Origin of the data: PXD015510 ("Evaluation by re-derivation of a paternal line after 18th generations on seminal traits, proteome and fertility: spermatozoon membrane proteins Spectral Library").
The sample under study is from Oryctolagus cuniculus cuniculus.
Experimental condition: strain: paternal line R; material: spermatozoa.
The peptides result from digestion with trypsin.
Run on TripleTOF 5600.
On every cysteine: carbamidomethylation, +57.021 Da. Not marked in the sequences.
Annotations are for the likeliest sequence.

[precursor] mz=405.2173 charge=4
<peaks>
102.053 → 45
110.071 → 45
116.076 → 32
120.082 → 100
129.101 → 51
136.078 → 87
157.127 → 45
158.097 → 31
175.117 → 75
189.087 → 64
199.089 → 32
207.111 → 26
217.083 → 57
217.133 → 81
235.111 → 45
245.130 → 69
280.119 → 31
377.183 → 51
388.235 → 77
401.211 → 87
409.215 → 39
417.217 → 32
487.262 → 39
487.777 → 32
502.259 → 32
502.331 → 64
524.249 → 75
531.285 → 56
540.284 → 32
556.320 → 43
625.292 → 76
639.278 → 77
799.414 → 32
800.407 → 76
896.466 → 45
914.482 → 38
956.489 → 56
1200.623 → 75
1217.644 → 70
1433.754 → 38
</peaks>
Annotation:
ion	m/z
y1	175.117
y7 2+	487.262
y11	1433.754
y12 3+	502.259
b4	401.211
b9 2+	531.285
b10	1217.644
y4-NH3	540.284
y7-NH3	956.489
b10-NH3	1200.623
imm. F	120.082
imm. Y	136.078
Top hit: LASEPFPYRRPER
Confidence: confident, 99%
Mods: none | Molecular formula: C73H112N22O20 | Mass error: -1.4 ppm | Matched intensity: 35% | Protein: Peptidase M60 domain-containing protein (A0A5F9CVN8) | Location: 7-19 | Organism: Oryctolagus cuniculus | Residues the ladder does not order: S3-E4, P5-F6, P7-R9, P11-E12